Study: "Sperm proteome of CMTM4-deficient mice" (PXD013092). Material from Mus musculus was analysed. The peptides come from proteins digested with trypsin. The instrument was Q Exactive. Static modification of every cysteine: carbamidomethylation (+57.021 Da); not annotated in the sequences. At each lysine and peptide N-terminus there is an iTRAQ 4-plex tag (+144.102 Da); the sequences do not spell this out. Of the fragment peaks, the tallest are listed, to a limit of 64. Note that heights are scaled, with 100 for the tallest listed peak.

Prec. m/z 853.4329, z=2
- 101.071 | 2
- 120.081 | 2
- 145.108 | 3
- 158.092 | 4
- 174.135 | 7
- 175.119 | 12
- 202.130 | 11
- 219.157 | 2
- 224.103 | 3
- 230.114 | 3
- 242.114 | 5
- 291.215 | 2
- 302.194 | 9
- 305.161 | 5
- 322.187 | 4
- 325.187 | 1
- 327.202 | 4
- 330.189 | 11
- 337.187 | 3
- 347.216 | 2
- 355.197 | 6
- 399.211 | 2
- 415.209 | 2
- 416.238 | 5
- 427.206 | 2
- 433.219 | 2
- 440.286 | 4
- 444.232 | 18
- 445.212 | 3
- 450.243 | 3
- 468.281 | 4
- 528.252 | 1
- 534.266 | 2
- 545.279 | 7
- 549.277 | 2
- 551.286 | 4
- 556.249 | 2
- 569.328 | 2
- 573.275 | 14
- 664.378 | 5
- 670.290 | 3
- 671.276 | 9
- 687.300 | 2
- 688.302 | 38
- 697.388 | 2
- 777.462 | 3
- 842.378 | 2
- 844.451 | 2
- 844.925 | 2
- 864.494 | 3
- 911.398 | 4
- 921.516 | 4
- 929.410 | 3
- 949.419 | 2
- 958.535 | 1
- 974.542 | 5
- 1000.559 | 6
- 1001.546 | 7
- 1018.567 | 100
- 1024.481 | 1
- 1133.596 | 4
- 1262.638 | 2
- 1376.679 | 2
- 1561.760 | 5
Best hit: GQNEDPGSLLTQFR, very strong
Molecular formula: C70[13C]3H116N21[15N]O25
Taxon: Mus musculus
Precursor neutral mass: 1704.851 Da
Order not fixed by the main ion series: L10-T11
Explained peaks:
- 101.071 | 2 <imm. Q>
- 120.081 | 2 <imm. F>
- 145.108 | 3 <tag ion>
- 158.092 | 4 <y1-NH3>
- 174.135 | 7 <a1>
- 175.119 | 12 <y1>
- 202.130 | 11 <b1>
- 219.157 | 2 <?>
- 224.103 | 3 <int PGS-H2O>
- 230.114 | 3 <int TQ>
- 242.114 | 5 <int PGS>
- 291.215 | 2 <?>
- 302.194 | 9 <a2>
- 305.161 | 5 <y2-NH3>
- 322.187 | 4 <y2>
- 325.187 | 1 <?>
- 327.202 | 4 <?>
- 330.189 | 11 <b2>
- 337.187 | 3 <?>
- 347.216 | 2 <?>
- 355.197 | 6 <int PGSL>
- 399.211 | 2 <?>
- 415.209 | 2 <?>
- 416.238 | 5 <a3>
- 427.206 | 2 <b3-NH3>
- 433.219 | 2 <y3-NH3>
- 440.286 | 4 <?>
- 444.232 | 18 <b3>
- 445.212 | 3 <?>
- 450.243 | 3 <y3>
- 468.281 | 4 <int PGSLL>
- 528.252 | 1 <?>
- 534.266 | 2 <y4-NH3>
- 545.279 | 7 <a4>
- 549.277 | 2 <?>
- 551.286 | 4 <?>
- 556.249 | 2 <b4-NH3>
- 569.328 | 2 <int PGSLLT>
- 573.275 | 14 <b4>
- 664.378 | 5 <y5>
- 670.290 | 3 <b5-H2O>
- 671.276 | 9 <b5-NH3>
- 687.300 | 2 <?>
- 688.302 | 38 <b5>
- 697.388 | 2 <?>
- 777.462 | 3 <y6>
- 842.378 | 2 <b7>
- 844.451 | 2 <?>
- 844.925 | 2 <precursor-NH3^2+>
- 864.494 | 3 <y7>
- 911.398 | 4 <b8-H2O>
- 921.516 | 4 <y8>
- 929.410 | 3 <b8>
- 949.419 | 2 <?>
- 958.535 | 1 <?>
- 974.542 | 5 <?>
- 1000.559 | 6 <y9-H2O>
- 1001.546 | 7 <y9-NH3>
- 1018.567 | 100 <y9>
- 1024.481 | 1 <b9-H2O>
- 1133.596 | 4 <y10>
- 1262.638 | 2 <y11>
- 1376.679 | 2 <y12>
- 1561.760 | 5 <?>